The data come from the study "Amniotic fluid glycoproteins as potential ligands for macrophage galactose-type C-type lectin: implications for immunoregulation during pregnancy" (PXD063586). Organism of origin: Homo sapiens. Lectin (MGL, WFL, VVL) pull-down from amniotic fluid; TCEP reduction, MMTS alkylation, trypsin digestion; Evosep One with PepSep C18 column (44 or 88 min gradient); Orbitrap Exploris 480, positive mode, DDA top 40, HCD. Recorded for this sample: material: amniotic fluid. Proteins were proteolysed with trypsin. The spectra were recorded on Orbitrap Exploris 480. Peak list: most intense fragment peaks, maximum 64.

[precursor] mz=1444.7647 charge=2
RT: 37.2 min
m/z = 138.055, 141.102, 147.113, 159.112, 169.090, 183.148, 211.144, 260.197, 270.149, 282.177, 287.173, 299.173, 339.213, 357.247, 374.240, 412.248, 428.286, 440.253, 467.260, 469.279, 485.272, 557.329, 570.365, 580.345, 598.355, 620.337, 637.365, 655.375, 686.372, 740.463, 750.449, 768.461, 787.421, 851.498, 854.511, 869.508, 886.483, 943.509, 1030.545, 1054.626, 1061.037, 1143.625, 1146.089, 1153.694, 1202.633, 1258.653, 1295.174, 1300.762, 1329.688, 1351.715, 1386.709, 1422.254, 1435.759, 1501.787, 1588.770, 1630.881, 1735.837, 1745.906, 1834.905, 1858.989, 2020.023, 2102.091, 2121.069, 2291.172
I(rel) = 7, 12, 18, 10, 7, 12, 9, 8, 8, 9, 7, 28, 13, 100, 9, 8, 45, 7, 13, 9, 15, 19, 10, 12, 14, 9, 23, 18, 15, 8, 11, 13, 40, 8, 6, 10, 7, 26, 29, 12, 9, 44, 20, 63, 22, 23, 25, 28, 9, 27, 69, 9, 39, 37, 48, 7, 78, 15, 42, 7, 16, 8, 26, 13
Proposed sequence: SVLGQLGITK[Carboxymethyl]VFSNGADLSGVTEEAPLK [0.70]
Measured neutral mass: 2887.515 Da
Annotation: y3 at 357.247, y14 at 1386.709, y4 at 428.286, y11 at 1143.625, y7 at 787.421, parent-H2O++ at 1435.759, y10 at 1030.545, int. LGQ at 299.173, y26++ at 1351.715, y20 at 2121.069, y9 at 943.509, y25++ at 1295.174, y12 at 1258.653, b7-H2O at 637.365, y23++ at 1202.633, y22++ at 1146.089, y5 at 557.329, b7 at 655.375, y1 at 147.113, y19 at 2020.023, y6 at 686.372, b17 at 1745.906, b5 at 485.272, b6 at 598.355, b5-H2O at 467.260, b8 at 768.461, y22 at 2291.172, int. PL-CO at 183.148, b6-H2O at 580.345, b8-H2O at 750.449, b9 at 869.508, a2 at 159.112, y20++ at 1061.037, int. PL at 211.144, y13 at 1329.688, b3-H2O at 282.177, b9-H2O at 851.498, y2 at 260.197, a8 at 740.463, y8 at 886.483, b16 at 1630.881, b18 at 1858.989